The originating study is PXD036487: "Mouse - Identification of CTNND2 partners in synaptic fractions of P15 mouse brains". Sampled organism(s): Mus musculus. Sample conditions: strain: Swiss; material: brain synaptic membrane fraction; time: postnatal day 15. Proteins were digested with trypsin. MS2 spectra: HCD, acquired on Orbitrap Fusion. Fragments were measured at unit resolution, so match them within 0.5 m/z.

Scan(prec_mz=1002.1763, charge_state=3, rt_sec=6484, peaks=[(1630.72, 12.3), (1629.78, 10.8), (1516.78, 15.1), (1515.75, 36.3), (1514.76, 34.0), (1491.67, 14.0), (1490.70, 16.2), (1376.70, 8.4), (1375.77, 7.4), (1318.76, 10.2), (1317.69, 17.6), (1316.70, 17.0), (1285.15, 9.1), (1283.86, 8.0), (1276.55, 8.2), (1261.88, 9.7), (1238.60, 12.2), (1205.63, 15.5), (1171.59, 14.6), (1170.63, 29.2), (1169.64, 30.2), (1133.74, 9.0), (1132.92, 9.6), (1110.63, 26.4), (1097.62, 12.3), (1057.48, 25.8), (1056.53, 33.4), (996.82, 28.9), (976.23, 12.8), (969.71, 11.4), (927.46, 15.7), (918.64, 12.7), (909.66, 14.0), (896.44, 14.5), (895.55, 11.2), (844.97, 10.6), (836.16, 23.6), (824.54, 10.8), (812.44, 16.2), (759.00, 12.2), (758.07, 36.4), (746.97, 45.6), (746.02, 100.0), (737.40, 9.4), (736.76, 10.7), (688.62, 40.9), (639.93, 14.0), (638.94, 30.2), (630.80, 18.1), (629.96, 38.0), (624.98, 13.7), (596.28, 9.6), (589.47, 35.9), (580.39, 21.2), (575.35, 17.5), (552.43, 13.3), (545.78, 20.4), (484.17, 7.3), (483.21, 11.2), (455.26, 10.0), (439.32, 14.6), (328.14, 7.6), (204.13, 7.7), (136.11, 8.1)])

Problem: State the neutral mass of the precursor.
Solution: Applying (m/z − 1.00728) × 3 yields 3003.507 Da.

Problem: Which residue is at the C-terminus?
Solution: R (arginine).

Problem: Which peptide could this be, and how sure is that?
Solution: LTMHLVEEHSVVDPTFIEDFLLTYR
P(correct): 0.99
Alternatives: n/a

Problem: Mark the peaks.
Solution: 439.32 y3, 552.43 y4, 812.44 y6, 927.46 y7, 1056.53 y8, 1169.64 y9, 1316.70 y10, 1514.76 y12, 758.07 y12^2+, 1629.78 y13, 1261.88 y21^2+, 483.21 b4, 596.28 b5, 824.54 b7, 545.78 b9^2+, 589.47 b10^2+, 1276.55 b11, 638.94 b11^2+, 1375.77 b12, 688.62 b12^2+, 1490.70 b13, 746.02 b13^2+, 844.97 b15^2+, 918.64 b16^2+, 1283.86 b22^2+, 328.14 b3-H2O, 736.76 b13-H2O^2+, 909.66 b16-H2O^2+, 455.26 a4, 136.11 Y immonium, 1057.48 y8 iso1, 1317.69 y10 iso1, 1491.67 b13 iso1, 1515.75 y12 iso1, 1630.72 y13 iso1

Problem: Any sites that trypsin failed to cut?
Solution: Count: 0.

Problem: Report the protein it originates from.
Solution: Rap guanine nucleotide exchange factor 2 (Rapgef2, Q8CHG7), residues 279 to 303.

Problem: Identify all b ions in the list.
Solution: b4, b5, b7, b9, b10, b11, b12, b13, b15, b16 and b22.